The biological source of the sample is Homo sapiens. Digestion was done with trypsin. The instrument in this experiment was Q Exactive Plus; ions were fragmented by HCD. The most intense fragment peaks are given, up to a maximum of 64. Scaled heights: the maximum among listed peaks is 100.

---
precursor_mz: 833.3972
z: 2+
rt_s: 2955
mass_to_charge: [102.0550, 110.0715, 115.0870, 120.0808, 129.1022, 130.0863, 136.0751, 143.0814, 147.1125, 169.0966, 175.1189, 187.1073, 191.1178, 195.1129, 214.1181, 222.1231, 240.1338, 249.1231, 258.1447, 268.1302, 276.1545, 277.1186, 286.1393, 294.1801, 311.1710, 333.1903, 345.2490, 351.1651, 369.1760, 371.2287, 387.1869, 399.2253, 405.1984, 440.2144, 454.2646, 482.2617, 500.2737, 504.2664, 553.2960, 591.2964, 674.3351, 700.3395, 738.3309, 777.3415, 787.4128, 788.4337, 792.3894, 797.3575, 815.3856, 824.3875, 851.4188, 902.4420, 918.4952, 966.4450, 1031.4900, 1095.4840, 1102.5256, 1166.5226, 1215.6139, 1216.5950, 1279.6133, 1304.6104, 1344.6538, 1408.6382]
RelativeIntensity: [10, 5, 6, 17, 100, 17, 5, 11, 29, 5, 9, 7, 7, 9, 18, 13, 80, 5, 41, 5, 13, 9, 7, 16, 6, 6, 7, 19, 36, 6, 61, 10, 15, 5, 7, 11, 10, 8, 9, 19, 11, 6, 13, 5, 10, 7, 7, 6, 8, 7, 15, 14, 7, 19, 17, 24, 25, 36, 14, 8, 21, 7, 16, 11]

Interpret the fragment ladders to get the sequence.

The neutral mass is 1664.780 Da for the 2+ precursor at m/z 833.3972.

From the C-terminus, the y series, with water plus one proton (19.018) as its origin:
y1 147.1125: +128.0947 = K
y2 276.1545: +129.0420 = E
y3 405.1984: +129.0439 = E
y4 504.2664: +99.0680 = V
y5 591.2964: +87.0300 = S
y6 738.3309: +147.0345 = M(+15.99)
y7 851.4188: +113.0879 = L/I
y8 966.4450: +115.0262 = D
y9 1095.4840: +129.0390 = E
y10 1166.5226: +71.0386 = A
y11 1279.6133: +113.0907 = L/I
y12 1408.6382: +129.0249 = E
End of the y ladder to MH+: 257.15 = a gap that could be E + K, or R + T

b ladder from the N-terminus, baseline proton = 1.007:
b2 258.1447: +257.1374 = a gap that could be E + K, or R + T
b3 387.1869: +129.0422 = E
b4 500.2737: +113.0868 = L/I
b(n) 815.3856: +315.1119 = a gap that could be E + W

Reading, N- to C-terminus: <gap 257.1374>ELAEDLM[+15.9949]SVEEK (unresolved stretches are given as masses). Each L may be isoleucine.

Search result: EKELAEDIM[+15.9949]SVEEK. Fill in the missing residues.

257.1374 Da is EK, whose residues add up to 257.138.
Peptide mass: 1664.781 Da (calculated).

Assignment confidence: very high
Fragment annotation: 129.10: y1-H2O, 240.13: b2-H2O, 387.19: b3, 258.14: b2, 369.18: b3-H2O, 1166.52: y10, 147.11: y1, 1102.53: y10-CH4SO, 1095.48: y9, 1279.61: y11, 966.45: y8, 591.30: y5, 1031.49: y9-CH4SO, 130.09: y1-NH3, 1344.65: y12-CH4SO, 405.20: y3, 851.42: y7, 1215.61: y11-CH4SO, 902.44: y8-CH4SO, 276.15: y2, 738.33: y6, 674.34: y6-CH4SO, 482.26: b4-H2O, 1408.64: y12, 102.06: a1, 500.27: b4, 553.30: b5-H2O, 504.27: y4, 815.39: b7, 824.39: p-H2O^2+, 187.11: internal SV, 797.36: b7-H2O, 371.23: internal KEL, 169.10: internal SV-H2O